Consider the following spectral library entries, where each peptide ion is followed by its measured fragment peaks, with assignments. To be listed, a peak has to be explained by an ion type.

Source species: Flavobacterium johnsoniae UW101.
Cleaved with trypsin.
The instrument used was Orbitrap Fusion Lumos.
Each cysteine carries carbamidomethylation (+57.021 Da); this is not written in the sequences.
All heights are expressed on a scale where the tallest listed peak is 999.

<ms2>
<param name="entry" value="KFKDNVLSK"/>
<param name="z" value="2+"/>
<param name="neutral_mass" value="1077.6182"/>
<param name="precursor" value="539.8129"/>
<masses>120.08 129.10 130.09 147.11 214.12 216.13 217.12 230.08 234.14 244.13 258.16 259.14 276.17 329.14 347.23 402.23 404.26 442.23 446.30 457.24 475.77 501.28 519.29 530.81 531.30 531.80 560.34 633.33 657.35 675.36 704.40 715.37 732.40 785.45 803.46 817.49 827.47 828.46 845.48 932.51 950.53</masses>
<heights>37 999 112 213 22 103 20 42 465 23 44 36 115 93 120 31 35 26 31 53 58 28 30 48 162 164 105 25 35 219 32 50 109 36 446 38 21 64 183 111 485</heights>
<annotation>"Imm-F" "y1-H2O" "y1-NH3" "y1" "int NV" "y2-H2O" "y2-NH3" "int DN" "y2" "int KD" "b2-H2O" "b2-NH3" "b2" "int DNV" "y3" "y7²⁺" "b3" "int DNVL" "y4" "int KDNV" "y8²⁺" "b4-H2O" "b4" "precursor-H2O²⁺" "precursor-NH3²⁺" "precursor-NH3²⁺ iso1" "y5" "b5" "y6-H2O" "y6" "a6" "b6-NH3" "b6" "y7-H2O" "y7" "a7" "b7-H2O" "b7-NH3" "b7" "b8" "y8"</annotation>
</ms2>
Assignment confidence: very high, 99%

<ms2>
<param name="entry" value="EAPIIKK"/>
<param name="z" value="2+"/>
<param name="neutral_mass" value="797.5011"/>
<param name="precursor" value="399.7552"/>
<masses>86.10 101.11 102.05 129.10 130.09 141.10 147.11 169.10 173.09 183.08 183.15 199.18 201.09 211.14 227.17 242.19 257.20 258.18 275.21 280.13 282.18 298.14 299.72 324.23 335.24 355.27 370.28 371.26 388.29 390.75 393.21 452.32 483.36 501.37 598.42 652.40 669.46</masses>
<heights>61 31 121 921 173 16 329 15 745 304 801 34 131 670 30 499 172 55 649 264 23 16 999 245 33 31 90 15 719 160 100 114 51 508 684 28 24</heights>
<annotation>"Imm-L/I" "Imm-K" "a1" "y1-H2O" "y1-NH3" "int AP-CO" "y1" "int AP" "a2" "b2-H2O" "int PI-CO" "int II-CO" "b2" "int PI" "int II" "int IK" "y2-H2O" "y2-NH3" "y2" "b3-H2O" "int API" "b3" "y5²⁺" "int PII" "y6²⁺" "int IIK" "y3-H2O" "y3-NH3" "y3" "precursor-H2O²⁺" "b4-H2O" "int PIIK" "y4-H2O" "y4" "y5" "b6" "y6"</annotation>
</ms2>
Assignment confidence: very high, 99%

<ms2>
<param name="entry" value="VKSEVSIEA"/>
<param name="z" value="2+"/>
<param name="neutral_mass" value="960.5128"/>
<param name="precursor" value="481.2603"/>
<masses>102.05 173.13 201.09 201.12 215.14 217.08 219.10 228.17 243.13 297.19 298.14 315.20 316.15 330.16 403.18 426.23 444.24 515.32 525.30 543.31 602.35 612.33 630.34 715.43 725.41 743.43 872.47</masses>
<heights>330 121 999 81 35 88 117 77 69 23 29 36 105 40 65 43 102 54 26 82 27 157 264 64 76 170 34</heights>
<annotation>"Imm-E" "int SI-CO" "y2-H2O" "int SI" "int IE-CO" "int SE" "y2" "b2" "int IE" "b3-H2O" "int SEV-H2O" "b3" "int SEV" "int SIE" "int SEVS" "b4-H2O" "b4" "a5" "b5-H2O" "b5" "a6" "b6-H2O" "b6" "a7" "b7-H2O" "b7" "b8"</annotation>
</ms2>
Assignment confidence: very high, 99%

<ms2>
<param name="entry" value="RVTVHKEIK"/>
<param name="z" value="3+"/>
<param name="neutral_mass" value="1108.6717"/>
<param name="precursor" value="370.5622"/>
<masses>110.07 129.10 130.09 147.11 260.20 266.16 357.22 361.22 389.24 416.74 425.75 428.30 456.29 517.33 565.35 593.35</masses>
<heights>925 999 294 290 251 220 407 367 112 262 549 472 568 174 230 438</heights>
<annotation>"Imm-H" "y1-H2O" "y1-NH3" "y1" "y2" "int HK" "b3" "b6²⁺" "y3" "b7-H2O²⁺" "b7²⁺" "a4" "b4" "y4" "a5" "b5"</annotation>
</ms2>
Assignment confidence: very high, 99%

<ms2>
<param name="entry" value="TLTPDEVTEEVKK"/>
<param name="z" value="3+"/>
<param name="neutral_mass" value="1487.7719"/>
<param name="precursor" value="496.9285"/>
<masses>129.10 130.09 147.11 187.14 215.14 275.21 314.13 374.28 441.20 459.21 587.30 632.36 637.82 639.30 733.41 832.47 961.52 1076.54</masses>
<heights>375 107 218 999 235 143 88 49 50 59 308 72 195 63 265 171 145 224</heights>
<annotation>"y1-H2O" "y1-NH3" "y1" "a2" "b2" "y2" "int TPD" "y3" "int PDEV" "int EVTE" "y10²⁺" "y5" "y11²⁺" "b6-H2O" "y6" "y7" "y8" "y9"</annotation>
</ms2>
Assignment confidence: very high, 99%